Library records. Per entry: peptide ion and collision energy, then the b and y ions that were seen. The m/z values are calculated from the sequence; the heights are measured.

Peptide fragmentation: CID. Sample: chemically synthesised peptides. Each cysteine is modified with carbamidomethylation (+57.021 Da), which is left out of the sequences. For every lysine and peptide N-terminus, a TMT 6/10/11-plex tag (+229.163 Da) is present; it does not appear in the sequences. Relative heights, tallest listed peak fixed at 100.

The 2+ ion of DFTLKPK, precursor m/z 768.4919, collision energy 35
345.197 15 "b1" / 376.276 13 "y1" / 472.339 8 "y4²⁺" / 473.328 79 "y2"
492.266 7 "b2" / 522.863 7 "y5²⁺" / 532.331 16 "b5²⁺" / 580.858 2 "b6²⁺"
593.313 13 "b3" / 596.397 100 "y6²⁺" / 706.397 15 "b4" / 830.586 14 "y3"
943.670 10 "y4" / 1044.718 12 "y5" / 1063.655 61 "b5" / 1160.708 2 "b6"
1191.786 13 "y6"

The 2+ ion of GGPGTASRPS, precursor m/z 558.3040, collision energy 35
203.103 8 "y2" / 259.140 1 "y5²⁺" / 287.192 5 "b1" / 344.213 7 "b2"
359.204 1 "y3" / 446.236 2 "y4" / 457.256 100 "b8²⁺" / 498.287 6 "b4"
505.783 15 "b9²⁺" / 517.273 3 "y5" / 599.335 11 "b5" / 618.321 2 "y6"
670.372 16 "b6" / 675.342 1 "y7" / 757.404 12 "b7" / 772.395 9 "y8"
829.416 7 "y9" / 913.505 1 "b8"

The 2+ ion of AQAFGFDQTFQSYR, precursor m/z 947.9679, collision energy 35
301.207 11 "b1" / 338.182 2 "y2" / 425.214 5 "y3" / 429.266 28 "b2"
500.303 30 "b3" / 553.273 4 "y4" / 647.371 28 "b4" / 700.341 14 "y5"
704.393 15 "b5" / 801.389 8 "y6" / 851.461 16 "b6" / 929.448 100 "y7"
966.488 96 "b7" / 1044.474 16 "y8" / 1094.547 11 "b8" / 1191.543 8 "y9"
1195.594 13 "b9" / 1248.564 38 "y10" / 1342.663 9 "b10" / 1395.633 29 "y11"
1466.670 24 "y12" / 1470.721 11 "b11" / 1557.754 4 "b12" / 1594.729 13 "y13"
1720.817 7 "b13"

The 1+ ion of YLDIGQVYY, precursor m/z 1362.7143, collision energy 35
393.234 4 "b1" / 506.318 9 "b2" / 621.345 84 "b3" / 734.429 35 "b4"
791.450 21 "b5" / 919.509 96 "b6" / 970.488 1 "y8" / 1018.577 100 "b7"
1181.640 83 "b8"

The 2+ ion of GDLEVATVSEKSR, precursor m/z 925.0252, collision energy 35
287.192 3 "b1" / 402.219 63 "b2" / 467.780 1 "y6²⁺" / 515.303 19 "b3"
518.303 2 "y7²⁺" / 553.822 2 "y8²⁺" / 603.356 10 "y9²⁺" / 619.409 39 "y3"
644.345 85 "b4" / 667.878 5 "y10²⁺" / 724.420 100 "y11²⁺" / 743.414 43 "b5"
748.451 10 "y4" / 781.933 6 "y12²⁺" / 794.453 8 "b11²⁺" / 814.451 33 "b6"
835.484 38 "y5" / 837.969 20 "b12²⁺" / 915.498 52 "b7" / 934.552 17 "y6"
1014.567 12 "b8" / 1035.600 37 "y7" / 1101.599 6 "b9" / 1106.637 54 "y8"
1205.705 59 "y9" / 1230.641 15 "b10" / 1334.748 22 "y10" / 1447.832 62 "y11"
1562.859 4 "y12" / 1587.899 4 "b11" / 1674.931 16 "b12"

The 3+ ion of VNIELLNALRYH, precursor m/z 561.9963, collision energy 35
294.666 1 "y4²⁺" / 319.140 5 "y2" / 330.185 4 "y5²⁺" / 387.206 12 "y6²⁺"
443.282 14 "b2" / 475.241 12 "y3" / 500.290 10 "y8²⁺" / 588.325 23 "y4"
659.362 17 "y5" / 683.424 36 "b10²⁺" / 685.408 47 "b4" / 764.956 100 "b11²⁺"
773.405 44 "y6" / 798.492 39 "b5" / 886.489 7 "y7" / 911.576 6 "b6"
999.573 1 "y8" / 1025.619 1 "b7"